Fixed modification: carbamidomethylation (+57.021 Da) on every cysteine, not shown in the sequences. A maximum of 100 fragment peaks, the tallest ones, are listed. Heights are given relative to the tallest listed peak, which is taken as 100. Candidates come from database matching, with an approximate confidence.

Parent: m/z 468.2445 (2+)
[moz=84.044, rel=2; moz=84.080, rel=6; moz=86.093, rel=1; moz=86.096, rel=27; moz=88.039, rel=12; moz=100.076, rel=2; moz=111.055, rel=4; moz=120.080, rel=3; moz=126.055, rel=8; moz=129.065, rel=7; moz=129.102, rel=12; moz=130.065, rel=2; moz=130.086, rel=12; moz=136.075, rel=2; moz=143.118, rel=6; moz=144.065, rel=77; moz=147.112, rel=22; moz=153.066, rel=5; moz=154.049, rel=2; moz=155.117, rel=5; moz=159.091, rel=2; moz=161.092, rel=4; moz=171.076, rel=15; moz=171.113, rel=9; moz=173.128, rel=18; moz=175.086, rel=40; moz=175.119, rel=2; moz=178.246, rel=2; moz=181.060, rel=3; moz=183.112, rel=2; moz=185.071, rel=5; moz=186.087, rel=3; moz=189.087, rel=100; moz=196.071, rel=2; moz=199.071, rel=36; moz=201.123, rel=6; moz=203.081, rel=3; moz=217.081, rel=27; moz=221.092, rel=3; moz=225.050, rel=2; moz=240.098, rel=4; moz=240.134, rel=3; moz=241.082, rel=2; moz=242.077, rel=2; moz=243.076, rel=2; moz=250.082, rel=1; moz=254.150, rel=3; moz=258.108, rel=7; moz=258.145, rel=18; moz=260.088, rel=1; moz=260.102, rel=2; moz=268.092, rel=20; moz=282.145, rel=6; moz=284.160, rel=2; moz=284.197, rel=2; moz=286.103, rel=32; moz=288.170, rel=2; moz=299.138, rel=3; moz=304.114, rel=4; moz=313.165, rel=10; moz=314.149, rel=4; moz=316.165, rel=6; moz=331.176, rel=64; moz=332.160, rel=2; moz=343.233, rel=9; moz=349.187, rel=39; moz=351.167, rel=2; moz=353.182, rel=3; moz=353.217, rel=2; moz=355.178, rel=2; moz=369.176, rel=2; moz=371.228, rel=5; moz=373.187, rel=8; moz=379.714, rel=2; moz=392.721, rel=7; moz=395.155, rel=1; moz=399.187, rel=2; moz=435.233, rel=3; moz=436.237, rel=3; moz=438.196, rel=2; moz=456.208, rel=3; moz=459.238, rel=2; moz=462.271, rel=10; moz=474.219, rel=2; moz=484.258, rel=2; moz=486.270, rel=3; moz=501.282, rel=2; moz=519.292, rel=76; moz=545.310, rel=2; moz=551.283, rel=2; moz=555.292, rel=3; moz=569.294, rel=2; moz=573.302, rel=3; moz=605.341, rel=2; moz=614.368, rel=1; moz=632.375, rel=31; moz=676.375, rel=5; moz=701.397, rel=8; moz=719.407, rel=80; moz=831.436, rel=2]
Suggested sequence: DTSLGLW[+15.9949]K (90%)
Mods: oxidation on W7
Cleavages seen: 6 of 7
Order not fixed by the main ion series: D1-T2
Marked peaks:
y1	147.112
y2	349.187
y3	462.271
y4	519.292
y5	632.375
y6	719.407
b2	217.081
b3	304.114
b5	474.219
y1-18	129.102
y1-17	130.086
y2-18	331.176
y2-17	332.160
y4-18	501.282
y6-18	701.397
b2-18	199.071
b3-18	286.103
b4-18	399.187
b5-18	456.208
b6-18	569.294
a1	88.039
a2	189.087
parent-18^2	459.238
internal LG-28	143.118
internal LG	171.113
internal SL-28	173.128
internal SL-18	183.112
internal SL	201.123
internal SLG-18	240.134
internal SLG	258.145
internal LGL	284.197
internal LW[+15.9949]-28	288.170
internal LW[+15.9949]	316.165
internal SLGL	371.228
internal GLW[+15.9949]	373.187
internal LGLW[+15.9949]	486.270
immonium K-17	84.080
immonium L/I	86.096
immonium W	159.091

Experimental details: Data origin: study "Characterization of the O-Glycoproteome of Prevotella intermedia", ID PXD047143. The specimen is from Prevotella intermedia ATCC 25611 = DSM 20706. Recorded for this sample: strain: ATCC 25611. Enzymatic digestion was performed using trypsin. Which instrument? Orbitrap Fusion Lumos.